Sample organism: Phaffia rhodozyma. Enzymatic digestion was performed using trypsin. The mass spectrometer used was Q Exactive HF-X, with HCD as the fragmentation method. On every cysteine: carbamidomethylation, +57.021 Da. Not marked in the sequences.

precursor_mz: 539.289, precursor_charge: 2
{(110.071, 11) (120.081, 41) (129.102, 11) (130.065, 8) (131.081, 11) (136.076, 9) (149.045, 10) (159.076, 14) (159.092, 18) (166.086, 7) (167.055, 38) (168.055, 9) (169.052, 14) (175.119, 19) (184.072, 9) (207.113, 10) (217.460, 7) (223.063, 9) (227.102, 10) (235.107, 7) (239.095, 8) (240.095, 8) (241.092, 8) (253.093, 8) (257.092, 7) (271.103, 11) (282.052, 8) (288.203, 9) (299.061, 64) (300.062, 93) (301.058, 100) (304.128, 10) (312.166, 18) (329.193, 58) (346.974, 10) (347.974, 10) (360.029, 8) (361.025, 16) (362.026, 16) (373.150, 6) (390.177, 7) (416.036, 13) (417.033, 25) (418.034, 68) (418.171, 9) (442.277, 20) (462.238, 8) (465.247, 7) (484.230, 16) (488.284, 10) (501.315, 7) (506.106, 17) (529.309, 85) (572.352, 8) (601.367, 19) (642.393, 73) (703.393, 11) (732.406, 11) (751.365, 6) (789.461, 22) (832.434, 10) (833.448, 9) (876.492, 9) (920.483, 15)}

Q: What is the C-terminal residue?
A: R = arginine.

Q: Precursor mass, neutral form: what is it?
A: Applying (m/z − 1.00728) × 2 yields 1076.563 Da.

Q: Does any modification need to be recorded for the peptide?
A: None to report.

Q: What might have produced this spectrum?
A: GGSSFLSIPGR, 99%

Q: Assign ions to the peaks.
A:
* 120.081 = imm(F)
* 175.119 = y1
* 184.072 = b3-H2O
* 271.103 = b4-H2O
* 312.166 = y3-NH3
* 329.193 = y3
* 418.171 = b5-H2O
* 442.277 = y4
* 529.309 = y5
* 642.393 = y6
* 789.461 = y7
* 876.492 = y8
Looks chimeric with: SASTMLAELR/2 at m/z 539.78, with b2 159.076, y2 288.203, y4 488.284, y5 601.367, y6 732.406, y7 833.448, y8 920.483